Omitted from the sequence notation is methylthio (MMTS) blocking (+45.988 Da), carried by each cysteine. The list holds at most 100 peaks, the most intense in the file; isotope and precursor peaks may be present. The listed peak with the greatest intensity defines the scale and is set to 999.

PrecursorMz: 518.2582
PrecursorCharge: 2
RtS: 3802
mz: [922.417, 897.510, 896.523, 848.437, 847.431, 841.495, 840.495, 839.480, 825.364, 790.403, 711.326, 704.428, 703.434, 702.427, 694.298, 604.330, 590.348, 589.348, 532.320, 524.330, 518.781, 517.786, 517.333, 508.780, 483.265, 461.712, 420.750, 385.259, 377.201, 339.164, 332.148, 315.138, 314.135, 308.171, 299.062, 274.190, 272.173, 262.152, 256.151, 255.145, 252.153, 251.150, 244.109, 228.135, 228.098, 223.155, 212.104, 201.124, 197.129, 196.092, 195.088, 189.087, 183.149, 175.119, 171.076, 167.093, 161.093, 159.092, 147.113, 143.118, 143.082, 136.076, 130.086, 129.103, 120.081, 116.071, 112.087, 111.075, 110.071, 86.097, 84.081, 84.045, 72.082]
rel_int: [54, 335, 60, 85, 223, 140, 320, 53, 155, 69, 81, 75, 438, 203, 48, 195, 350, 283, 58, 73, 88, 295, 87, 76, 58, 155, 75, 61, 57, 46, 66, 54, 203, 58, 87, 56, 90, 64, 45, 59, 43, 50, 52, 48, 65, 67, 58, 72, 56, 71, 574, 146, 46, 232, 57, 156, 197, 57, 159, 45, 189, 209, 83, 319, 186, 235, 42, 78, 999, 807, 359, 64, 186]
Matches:
#1 STGWLNTEK (99%)
PTMs: none; Calculated mass: 1034.5033 Da; Intensity explained: 27%; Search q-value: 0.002; Protein match: ATP-dependent RNA helicase DBP6 (DBP6, P53734); Residues: 155-163; Organism: Saccharomyces cerevisiae; Neutral mass: 1034.502 Da
Marked peaks:
- 84.05: imm E-18
- 84.08: imm K-17
- 86.10: imm L/I
- 129.10: y1-18
- 130.09: y1-17
- 147.11: y1
- 159.09: imm W
- 161.09: a2
- 171.08: b2-18
- 189.09: b2
- 228.10: b3-18
- 377.20: y3
- 604.33: y5
- 790.40: y6
- 847.43: y7
- 848.44: y7+i

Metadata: The specimen is from Saccharomyces cerevisiae. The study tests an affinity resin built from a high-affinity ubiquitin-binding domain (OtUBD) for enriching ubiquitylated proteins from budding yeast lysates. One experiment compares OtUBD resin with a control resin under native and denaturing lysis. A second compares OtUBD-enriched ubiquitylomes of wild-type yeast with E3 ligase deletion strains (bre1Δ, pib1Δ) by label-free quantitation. Sample conditions: material: whole cell lysate, affinity pulldown eluate; medium: YPD; time: mid-exponential phase. Digestion: trypsin. Instrument: Q Exactive.